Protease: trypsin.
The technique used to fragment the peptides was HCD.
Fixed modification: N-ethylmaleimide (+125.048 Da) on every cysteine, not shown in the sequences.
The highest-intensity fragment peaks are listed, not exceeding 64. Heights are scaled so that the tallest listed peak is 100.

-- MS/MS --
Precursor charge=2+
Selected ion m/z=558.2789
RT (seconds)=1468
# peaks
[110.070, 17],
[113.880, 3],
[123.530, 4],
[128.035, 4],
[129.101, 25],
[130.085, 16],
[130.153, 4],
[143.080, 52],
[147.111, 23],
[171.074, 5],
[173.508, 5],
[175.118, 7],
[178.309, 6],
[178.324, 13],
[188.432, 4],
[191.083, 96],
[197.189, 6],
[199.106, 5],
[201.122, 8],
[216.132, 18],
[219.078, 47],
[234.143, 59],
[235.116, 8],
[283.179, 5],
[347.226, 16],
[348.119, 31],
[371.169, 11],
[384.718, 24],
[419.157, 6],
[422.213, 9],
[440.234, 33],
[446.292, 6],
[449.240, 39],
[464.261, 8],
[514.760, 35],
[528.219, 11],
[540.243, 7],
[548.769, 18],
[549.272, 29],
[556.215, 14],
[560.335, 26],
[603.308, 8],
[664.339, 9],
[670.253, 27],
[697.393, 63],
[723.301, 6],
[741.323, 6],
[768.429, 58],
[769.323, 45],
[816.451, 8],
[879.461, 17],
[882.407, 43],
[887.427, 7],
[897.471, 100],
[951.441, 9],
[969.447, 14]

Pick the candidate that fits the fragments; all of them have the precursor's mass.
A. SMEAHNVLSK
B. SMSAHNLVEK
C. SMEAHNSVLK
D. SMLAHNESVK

Candidate A.

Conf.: 99%
Annotation:
m/z 110.070: imm. H
m/z 129.101: y1-H2O
m/z 130.085: y1-NH3
m/z 147.111: y1
m/z 191.083: a2
m/z 201.122: internal LS
m/z 216.132: y2-H2O
m/z 219.078: b2
m/z 234.143: y2
m/z 347.226: y3
m/z 348.119: b3
m/z 384.718: y7(2+)
m/z 419.157: b4
m/z 422.213: internal AHNV
m/z 440.234: y8-H2O(2+)
m/z 446.292: y4
m/z 449.240: y8(2+)
m/z 464.261: internal HNVL
m/z 514.760: y9(2+)
m/z 528.219: a5
m/z 549.272: precursor-H2O(2+)
m/z 556.215: b5
m/z 560.335: y5
m/z 670.253: b6
m/z 697.393: y6
m/z 768.429: y7
m/z 769.323: b7
m/z 879.461: y8-H2O
m/z 882.407: b8
m/z 897.471: y8